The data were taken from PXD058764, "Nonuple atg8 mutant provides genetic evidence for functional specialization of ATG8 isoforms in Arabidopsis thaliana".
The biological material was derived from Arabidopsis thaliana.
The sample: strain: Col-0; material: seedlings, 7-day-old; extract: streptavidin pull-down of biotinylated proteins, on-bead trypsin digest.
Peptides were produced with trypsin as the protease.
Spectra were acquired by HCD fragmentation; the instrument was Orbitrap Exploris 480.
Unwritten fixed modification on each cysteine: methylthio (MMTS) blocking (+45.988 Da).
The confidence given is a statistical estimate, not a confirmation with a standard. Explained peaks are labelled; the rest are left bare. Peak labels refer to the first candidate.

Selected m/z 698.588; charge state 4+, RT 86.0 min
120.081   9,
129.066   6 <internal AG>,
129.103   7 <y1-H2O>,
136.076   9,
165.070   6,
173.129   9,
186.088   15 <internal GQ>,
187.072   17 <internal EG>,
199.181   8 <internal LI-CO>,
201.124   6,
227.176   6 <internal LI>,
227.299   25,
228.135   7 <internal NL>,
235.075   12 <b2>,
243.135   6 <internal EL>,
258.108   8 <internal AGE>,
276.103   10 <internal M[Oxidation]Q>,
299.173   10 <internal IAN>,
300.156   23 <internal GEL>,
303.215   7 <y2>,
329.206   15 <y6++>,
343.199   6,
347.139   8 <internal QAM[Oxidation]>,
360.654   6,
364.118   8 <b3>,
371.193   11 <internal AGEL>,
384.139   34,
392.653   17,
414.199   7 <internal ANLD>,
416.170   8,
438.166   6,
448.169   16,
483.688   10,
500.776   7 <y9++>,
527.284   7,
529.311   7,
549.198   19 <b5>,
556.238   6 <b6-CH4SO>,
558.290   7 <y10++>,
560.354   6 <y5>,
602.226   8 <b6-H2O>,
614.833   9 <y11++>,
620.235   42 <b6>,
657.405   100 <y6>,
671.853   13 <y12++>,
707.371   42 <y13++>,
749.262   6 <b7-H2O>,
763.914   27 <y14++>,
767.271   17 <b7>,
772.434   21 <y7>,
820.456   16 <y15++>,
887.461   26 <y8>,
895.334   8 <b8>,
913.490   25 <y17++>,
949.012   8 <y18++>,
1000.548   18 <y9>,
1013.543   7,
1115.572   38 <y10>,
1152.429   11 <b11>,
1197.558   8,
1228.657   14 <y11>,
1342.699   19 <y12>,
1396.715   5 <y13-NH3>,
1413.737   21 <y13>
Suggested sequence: M[Oxidation]SEGQAM[Oxidation]QAGELIANLDLDDPSAVRK (prob. 99%)
Modified residues: oxidation on M1 and oxidation on M7; Formula: C114H191N33O44S2; Share of listed intensity explained: 79%; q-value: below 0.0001; Precursor neutral mass: 2790.323 Da